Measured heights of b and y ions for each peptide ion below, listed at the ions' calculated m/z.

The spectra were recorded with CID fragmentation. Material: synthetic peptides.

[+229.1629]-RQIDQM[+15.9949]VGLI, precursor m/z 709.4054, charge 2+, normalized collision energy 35
m/z:386.271, int:0.030, ann:b1
m/z:401.276, int:0.020, ann:y4
m/z:435.753, int:0.050, ann:b5(2+)
m/z:509.271, int:0.150, ann:b6(2+)
m/z:558.805, int:0.200, ann:b7(2+)
m/z:587.316, int:0.350, ann:b8(2+)
m/z:627.414, int:0.070, ann:b3
m/z:643.858, int:1.000, ann:b9(2+)
m/z:676.370, int:0.360, ann:y6
m/z:742.441, int:0.890, ann:b4
m/z:870.500, int:0.050, ann:b5
m/z:1017.535, int:0.030, ann:b6
m/z:1116.603, int:0.020, ann:b7
m/z:1173.625, int:0.020, ann:b8

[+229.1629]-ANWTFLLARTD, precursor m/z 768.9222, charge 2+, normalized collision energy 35
m/z:235.092, int:0.010, ann:y2
m/z:301.207, int:0.130, ann:b1
m/z:391.194, int:0.040, ann:y3
m/z:415.250, int:0.170, ann:b2
m/z:462.231, int:0.080, ann:y4
m/z:575.315, int:0.130, ann:y5
m/z:601.330, int:0.170, ann:b3
m/z:618.822, int:0.020, ann:y10(2+)
m/z:651.880, int:1.000, ann:b9(2+)
m/z:688.399, int:0.800, ann:y6
m/z:702.377, int:0.760, ann:b4
m/z:835.467, int:0.240, ann:y7
m/z:849.446, int:0.590, ann:b5
m/z:936.515, int:0.380, ann:y8
m/z:962.530, int:0.750, ann:b6
m/z:1075.614, int:0.420, ann:b7
m/z:1122.594, int:0.240, ann:y9
m/z:1146.651, int:0.230, ann:b8
m/z:1236.637, int:0.380, ann:y10

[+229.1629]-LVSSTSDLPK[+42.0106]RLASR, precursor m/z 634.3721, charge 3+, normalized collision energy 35
m/z:343.254, int:0.020, ann:b1
m/z:435.269, int:0.030, ann:y7(2+)
m/z:442.323, int:0.030, ann:b2
m/z:446.272, int:0.020, ann:y4
m/z:491.811, int:1.000, ann:y8(2+)
m/z:529.355, int:0.010, ann:b3
m/z:616.387, int:0.020, ann:b4
m/z:717.434, int:0.010, ann:b5
m/z:728.422, int:0.010, ann:b11(2+)
m/z:730.397, int:0.040, ann:y13(2+)
m/z:779.931, int:0.060, ann:y14(2+)
m/z:820.483, int:0.020, ann:b13(2+)
m/z:863.999, int:0.030, ann:b14(2+)
m/z:919.493, int:0.350, ann:b7
m/z:982.616, int:0.040, ann:y8
m/z:1032.578, int:0.020, ann:b8
m/z:1129.630, int:0.010, ann:b9

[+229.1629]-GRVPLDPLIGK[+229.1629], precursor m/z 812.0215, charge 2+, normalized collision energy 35
m/z:376.276, int:0.010, ann:y1
m/z:433.297, int:0.060, ann:y2
m/z:434.266, int:0.020, ann:b6(2+)
m/z:443.293, int:0.020, ann:b2
m/z:542.361, int:0.010, ann:b3
m/z:546.381, int:0.030, ann:y3
m/z:752.498, int:0.010, ann:b5
m/z:756.518, int:1.000, ann:y5
m/z:867.525, int:0.940, ann:b6
m/z:1081.682, int:0.030, ann:y8
m/z:1190.746, int:0.020, ann:b9

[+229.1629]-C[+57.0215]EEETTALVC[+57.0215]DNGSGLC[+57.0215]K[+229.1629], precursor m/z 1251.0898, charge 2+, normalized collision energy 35
m/z:376.276, int:0.060, ann:y1
m/z:390.201, int:0.040, ann:b1
m/z:519.243, int:0.120, ann:b2
m/z:536.306, int:0.140, ann:y2
m/z:620.287, int:0.030, ann:y9(2+)
m/z:648.286, int:0.170, ann:b3
m/z:649.390, int:0.060, ann:y3
m/z:706.412, int:0.130, ann:y4
m/z:777.329, int:0.310, ann:b4
m/z:793.444, int:0.080, ann:y5
m/z:850.465, int:0.240, ann:y6
m/z:878.376, int:0.200, ann:b5
m/z:964.508, int:1.000, ann:y7
m/z:979.424, int:0.260, ann:b6
m/z:1050.461, int:0.590, ann:b7
m/z:1079.535, int:0.210, ann:y8
m/z:1163.545, int:0.860, ann:b8
m/z:1239.566, int:0.350, ann:y9
m/z:1262.614, int:0.400, ann:b9
m/z:1338.634, int:0.520, ann:y10
m/z:1422.644, int:0.090, ann:b10
m/z:1451.718, int:0.390, ann:y11
m/z:1522.755, int:0.270, ann:y12
m/z:1537.671, int:0.740, ann:b11
m/z:1623.803, int:0.190, ann:y13
m/z:1651.714, int:0.090, ann:b12
m/z:1708.736, int:0.060, ann:b13
m/z:1724.851, int:0.180, ann:y14
m/z:1795.768, int:0.040, ann:b14
m/z:1852.789, int:0.030, ann:b15
m/z:1853.893, int:0.090, ann:y15
m/z:1965.873, int:0.090, ann:b16
m/z:1982.936, int:0.050, ann:y16

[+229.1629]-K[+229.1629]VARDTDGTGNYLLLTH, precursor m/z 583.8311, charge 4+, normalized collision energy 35
m/z:257.124, int:0.090, ann:y2
m/z:343.752, int:0.050, ann:b2(2+)
m/z:370.208, int:0.050, ann:y3
m/z:377.241, int:0.010, ann:b6(3+)
m/z:415.584, int:0.470, ann:b7(3+)
m/z:434.591, int:0.020, ann:b8(3+)
m/z:465.756, int:0.020, ann:y8(2+)
m/z:468.273, int:0.020, ann:b9(3+)
m/z:483.293, int:0.100, ann:y4
m/z:487.280, int:0.060, ann:b10(3+)
m/z:514.834, int:0.060, ann:b5(2+)
m/z:516.280, int:0.040, ann:y9(2+)
m/z:525.295, int:0.450, ann:b11(3+)
m/z:544.790, int:0.130, ann:y10(2+)
m/z:549.609, int:0.010, ann:y15(3+)
m/z:565.358, int:0.110, ann:b6(2+)
m/z:596.377, int:0.070, ann:y5
m/z:602.304, int:0.070, ann:y11(2+)
m/z:617.344, int:1.000, ann:b13(3+)
m/z:622.872, int:0.120, ann:b7(2+)
m/z:651.383, int:0.010, ann:b8(2+)
m/z:655.039, int:0.870, ann:b14(3+)
m/z:692.733, int:0.220, ann:b15(3+)
m/z:701.906, int:0.030, ann:b9(2+)
m/z:726.416, int:0.340, ann:b16(3+)
m/z:730.417, int:0.060, ann:b10(2+)
m/z:759.440, int:0.030, ann:y6
m/z:787.439, int:0.460, ann:b11(2+)
m/z:788.392, int:0.100, ann:y14(2+)
m/z:868.970, int:0.420, ann:b12(2+)
m/z:873.483, int:0.020, ann:y7
m/z:925.512, int:0.490, ann:b13(2+)
m/z:982.054, int:0.410, ann:b14(2+)
m/z:1038.596, int:0.020, ann:b15(2+)
m/z:1088.573, int:0.050, ann:y10
m/z:1089.120, int:0.040, ann:b16(2+)

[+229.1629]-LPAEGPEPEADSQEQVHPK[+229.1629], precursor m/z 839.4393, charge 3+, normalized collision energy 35
m/z:305.697, int:0.050, ann:y3(2+)
m/z:343.254, int:0.220, ann:b1
m/z:355.232, int:0.010, ann:y4(2+)
m/z:376.276, int:0.160, ann:y1
m/z:419.261, int:0.020, ann:y5(2+)
m/z:440.307, int:0.010, ann:b2
m/z:473.328, int:1.000, ann:y2
m/z:483.782, int:0.030, ann:y6(2+)
m/z:511.344, int:0.090, ann:b3
m/z:547.811, int:0.010, ann:y7(2+)
m/z:591.327, int:0.280, ann:y8(2+)
m/z:610.387, int:0.330, ann:y3
m/z:640.387, int:0.250, ann:b4
m/z:648.841, int:0.030, ann:y9(2+)
m/z:684.359, int:0.040, ann:y10(2+)
m/z:697.408, int:0.110, ann:b5
m/z:709.456, int:0.130, ann:y4
m/z:794.461, int:0.020, ann:b6
m/z:797.407, int:0.150, ann:y12(2+)
m/z:923.504, int:0.490, ann:b7
m/z:938.966, int:0.200, ann:y15(2+)
m/z:966.557, int:0.070, ann:y6
m/z:1003.487, int:0.020, ann:y16(2+)
m/z:1022.495, int:0.600, ann:b17(2+)
m/z:1039.005, int:0.010, ann:y17(2+)
m/z:1071.021, int:0.010, ann:b18(2+)
m/z:1087.532, int:0.720, ann:y18(2+)
m/z:1094.616, int:0.020, ann:y7
m/z:1149.599, int:0.100, ann:b9
m/z:1181.648, int:0.110, ann:y8
m/z:1220.636, int:0.070, ann:b10
m/z:1296.675, int:0.020, ann:y9
m/z:1335.663, int:0.180, ann:b11
m/z:1367.712, int:0.020, ann:y10
m/z:1422.695, int:0.040, ann:b12
m/z:1550.754, int:0.030, ann:b13
m/z:1593.807, int:0.030, ann:y12
m/z:1679.796, int:0.040, ann:b14
m/z:1807.855, int:0.030, ann:b15
m/z:1906.923, int:0.080, ann:b16

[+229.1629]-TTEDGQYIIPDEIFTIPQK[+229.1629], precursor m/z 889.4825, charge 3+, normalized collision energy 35
m/z:376.276, int:0.050, ann:y1
m/z:601.387, int:0.630, ann:y3
m/z:602.861, int:0.100, ann:y8(2+)
m/z:676.335, int:0.020, ann:b4
m/z:708.900, int:0.040, ann:y10(2+)
m/z:714.471, int:0.040, ann:y4
m/z:733.357, int:0.030, ann:b5
m/z:765.442, int:0.020, ann:y11(2+)
m/z:815.519, int:0.050, ann:y5
m/z:861.415, int:0.120, ann:b6
m/z:962.587, int:0.030, ann:y6
m/z:967.545, int:0.070, ann:y14(2+)
m/z:1024.479, int:1.000, ann:b7
m/z:1137.562, int:0.040, ann:b8
m/z:1250.647, int:0.160, ann:b9
m/z:1416.794, int:0.020, ann:y10

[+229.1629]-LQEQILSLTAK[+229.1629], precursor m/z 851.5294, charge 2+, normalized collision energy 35
m/z:343.254, int:0.280, ann:b1
m/z:376.276, int:0.560, ann:y1
m/z:447.313, int:0.380, ann:y2
m/z:471.313, int:0.360, ann:b2
m/z:487.826, int:0.010, ann:y7(2+)
m/z:548.361, int:0.640, ann:y3
m/z:600.355, int:0.580, ann:b3
m/z:616.377, int:0.010, ann:y9(2+)
m/z:661.445, int:0.400, ann:y4
m/z:728.414, int:1.000, ann:b4
m/z:748.477, int:0.970, ann:y5
m/z:841.498, int:0.630, ann:b5
m/z:861.561, int:0.780, ann:y6
m/z:954.582, int:0.830, ann:b6
m/z:974.645, int:0.490, ann:y7
m/z:1041.614, int:0.390, ann:b7
m/z:1102.703, int:0.550, ann:y8
m/z:1154.698, int:0.230, ann:b8
m/z:1231.746, int:0.350, ann:y9
m/z:1255.746, int:0.290, ann:b9
m/z:1326.783, int:0.120, ann:b10
m/z:1359.804, int:0.530, ann:y10

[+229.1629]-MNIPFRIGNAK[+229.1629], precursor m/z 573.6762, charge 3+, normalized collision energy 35
m/z:361.211, int:0.186, ann:b1
m/z:376.276, int:0.326, ann:y1
m/z:444.285, int:0.070, ann:y6(2+)
m/z:447.313, int:0.349, ann:y2
m/z:475.254, int:0.582, ann:b2
m/z:494.784, int:0.604, ann:b6(2+)
m/z:517.819, int:0.047, ann:y7(2+)
m/z:551.326, int:0.047, ann:b7(2+)
m/z:561.356, int:0.349, ann:y3
m/z:566.345, int:0.512, ann:y8(2+)
m/z:588.338, int:1.000, ann:b3
m/z:618.377, int:0.721, ann:y4
m/z:622.887, int:0.372, ann:y9(2+)
m/z:636.858, int:0.186, ann:b9(2+)
m/z:672.376, int:0.116, ann:b10(2+)
m/z:679.909, int:0.954, ann:y10(2+)
m/z:685.390, int:0.047, ann:b4
m/z:731.461, int:0.558, ann:y5
m/z:832.459, int:0.163, ann:b5
m/z:988.560, int:0.023, ann:b6
m/z:1131.684, int:0.070, ann:y8

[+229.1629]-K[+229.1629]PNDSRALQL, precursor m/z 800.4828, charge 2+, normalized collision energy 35
m/z:578.846, int:0.040, ann:b6(2+)
m/z:587.428, int:0.340, ann:b1
m/z:600.383, int:0.020, ann:y5
m/z:614.364, int:0.020, ann:b7(2+)
m/z:670.906, int:0.060, ann:b8(2+)
m/z:687.415, int:1.000, ann:y6
m/z:734.935, int:0.100, ann:b9(2+)
m/z:913.551, int:0.920, ann:b4
m/z:1013.537, int:0.330, ann:y9

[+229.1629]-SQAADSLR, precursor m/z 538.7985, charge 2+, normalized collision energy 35
m/z:175.119, int:0.090, ann:y1
m/z:288.203, int:0.020, ann:y2
m/z:317.202, int:0.040, ann:b1
m/z:375.235, int:0.760, ann:y3
m/z:445.261, int:0.050, ann:b2
m/z:490.262, int:0.030, ann:y4
m/z:516.298, int:0.180, ann:b3
m/z:561.299, int:0.020, ann:y5
m/z:587.335, int:0.090, ann:b4
m/z:632.336, int:0.050, ann:y6
m/z:702.362, int:1.000, ann:b5
m/z:760.395, int:0.040, ann:y7
m/z:789.394, int:0.160, ann:b6
m/z:902.478, int:0.100, ann:b7